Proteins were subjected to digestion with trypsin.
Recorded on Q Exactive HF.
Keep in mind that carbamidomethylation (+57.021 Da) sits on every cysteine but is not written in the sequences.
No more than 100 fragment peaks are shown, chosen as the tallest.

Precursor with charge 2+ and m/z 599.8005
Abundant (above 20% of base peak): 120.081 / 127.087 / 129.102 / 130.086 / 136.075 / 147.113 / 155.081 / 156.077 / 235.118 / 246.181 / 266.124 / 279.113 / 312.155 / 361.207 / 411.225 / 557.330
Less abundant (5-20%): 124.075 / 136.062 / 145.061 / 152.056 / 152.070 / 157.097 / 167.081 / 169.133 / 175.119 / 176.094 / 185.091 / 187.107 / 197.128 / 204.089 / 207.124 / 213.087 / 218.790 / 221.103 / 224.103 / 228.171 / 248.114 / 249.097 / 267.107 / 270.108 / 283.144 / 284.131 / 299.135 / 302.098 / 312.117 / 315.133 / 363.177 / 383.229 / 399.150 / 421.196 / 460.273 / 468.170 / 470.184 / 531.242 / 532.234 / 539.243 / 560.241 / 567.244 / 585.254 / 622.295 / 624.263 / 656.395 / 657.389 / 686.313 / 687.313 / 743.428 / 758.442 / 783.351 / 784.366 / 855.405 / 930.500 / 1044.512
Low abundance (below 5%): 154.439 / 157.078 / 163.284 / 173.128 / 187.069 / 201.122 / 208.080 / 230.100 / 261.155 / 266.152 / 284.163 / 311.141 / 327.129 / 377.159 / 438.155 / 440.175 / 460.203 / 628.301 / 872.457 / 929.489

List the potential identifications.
{"GPN(+0.98)GESVPVDVK": "very high, 99%"}

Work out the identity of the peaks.
127.087 -> a2, 129.102 -> y1-H2O, 130.086 -> y1-NH3, 147.113 -> y1, 155.081 -> b2, 228.171 -> y2-H2O, 246.181 -> y2, 270.108 -> b3, 299.135 -> a4, 302.098 -> internal N(+0.98)GE, 312.155 -> internal PVD, 327.129 -> b4, 361.207 -> y3, 383.229 -> internal SVPV, 399.150 -> internal PN(+0.98)GE, 411.225 -> internal VPVD, 438.155 -> b5-H2O, 460.273 -> y4, 557.330 -> y5, 585.254 -> internal PN(+0.98)GESV, 624.263 -> b7-H2O, 656.395 -> y6, 743.428 -> y7, 872.457 -> y8, 929.489 -> y9, 930.500 -> y9 M+1, 1044.512 -> y10

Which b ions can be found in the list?
b2, b3 and b4.

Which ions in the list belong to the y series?
y1, y2, y3, y4, y5, y6, y7, y8, y9 and y10.

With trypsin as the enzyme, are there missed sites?
None were missed.

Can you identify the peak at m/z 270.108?
The ion observed at m/z 270.108 is b3. It represents the first 3 residues (GPN), charge 1+.